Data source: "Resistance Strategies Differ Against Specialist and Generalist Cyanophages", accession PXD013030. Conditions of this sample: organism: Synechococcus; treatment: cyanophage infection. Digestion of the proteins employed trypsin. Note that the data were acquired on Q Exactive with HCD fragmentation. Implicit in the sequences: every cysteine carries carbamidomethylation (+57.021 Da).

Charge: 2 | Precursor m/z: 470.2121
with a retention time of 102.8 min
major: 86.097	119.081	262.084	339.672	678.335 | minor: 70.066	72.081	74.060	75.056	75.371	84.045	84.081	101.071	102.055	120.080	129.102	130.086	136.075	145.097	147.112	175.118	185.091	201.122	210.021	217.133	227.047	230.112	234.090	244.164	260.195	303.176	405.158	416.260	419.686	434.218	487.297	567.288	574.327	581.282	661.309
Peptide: TCPFCVR - 99%
PTMs: only the fixed ones | Theoretical neutral mass: 938.4102 Da | Intensity explained: 53% | Bond coverage: 5 of 6
Peak assignments: imm(P) at 70.066; imm(V) at 72.081; a1 at 74.060; imm(F) at 120.080; y1 at 175.118; a2 at 234.090; b2 at 262.084; y5++ at 339.672; int. CPF at 405.158; y6++ at 419.686; y3 at 434.218; y4 at 581.282; y5-NH3 at 661.309; y5 at 678.335